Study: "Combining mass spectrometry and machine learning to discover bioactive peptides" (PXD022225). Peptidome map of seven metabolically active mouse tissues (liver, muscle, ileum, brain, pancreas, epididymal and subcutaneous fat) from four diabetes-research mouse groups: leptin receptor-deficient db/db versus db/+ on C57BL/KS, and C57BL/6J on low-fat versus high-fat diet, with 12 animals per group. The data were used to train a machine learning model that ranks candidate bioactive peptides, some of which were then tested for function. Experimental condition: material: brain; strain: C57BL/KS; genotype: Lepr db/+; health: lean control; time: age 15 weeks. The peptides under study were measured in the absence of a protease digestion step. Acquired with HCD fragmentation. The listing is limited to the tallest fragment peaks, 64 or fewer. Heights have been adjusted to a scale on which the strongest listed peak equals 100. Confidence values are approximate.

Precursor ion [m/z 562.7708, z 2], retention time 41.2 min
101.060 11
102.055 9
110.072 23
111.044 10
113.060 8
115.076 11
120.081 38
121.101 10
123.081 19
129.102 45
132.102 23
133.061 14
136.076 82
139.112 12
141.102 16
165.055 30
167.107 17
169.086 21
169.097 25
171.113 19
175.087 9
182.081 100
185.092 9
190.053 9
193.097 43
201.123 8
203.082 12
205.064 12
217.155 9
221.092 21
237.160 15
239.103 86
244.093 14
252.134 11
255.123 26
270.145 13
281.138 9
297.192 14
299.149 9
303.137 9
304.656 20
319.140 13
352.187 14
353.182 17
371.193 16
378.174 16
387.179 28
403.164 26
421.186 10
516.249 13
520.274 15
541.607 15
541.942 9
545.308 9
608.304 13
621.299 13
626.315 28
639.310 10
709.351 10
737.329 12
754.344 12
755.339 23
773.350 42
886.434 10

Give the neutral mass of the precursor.
1123.527 Da, the result of (m/z minus 1.00728) times 2.

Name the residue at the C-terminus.
Tyrosine, Y.

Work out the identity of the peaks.
y1+ = 182.081 | y2+ = 239.103 | y3+ = 352.187 | y7+ = 754.344 | b2+ = 169.097 | b3+ = 270.145 | b4+ = 371.193 | b7+ = 626.315 | b8+ = 773.350 | b9+ = 886.434 | y2-H2O+ = 221.092 | b3-H2O+ = 252.134 | b4-H2O+ = 353.182 | b7-H2O+ = 608.304 | b8-CH4SO+ = 709.351 | b8-H2O+ = 755.339 | a2+ = 141.102 | internal PTGM(+15.99) = 403.164 | internal PTGM(+15.99)I = 516.249 | Imm-Y = 136.076

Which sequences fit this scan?
PATTPTGM(+15.99)IGY
Est. probability: 99%

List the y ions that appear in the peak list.
y1, y2, y3 and y7.

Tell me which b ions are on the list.
b2, b3, b4, b7, b8 and b9.

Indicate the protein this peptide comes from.
Phosphatidylinositol-binding clathrin assembly protein (Picalm, Q7M6Y3), residues 609 to 619.

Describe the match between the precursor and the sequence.
The calculated m/z is 562.7683, so the error is +4.5 ppm.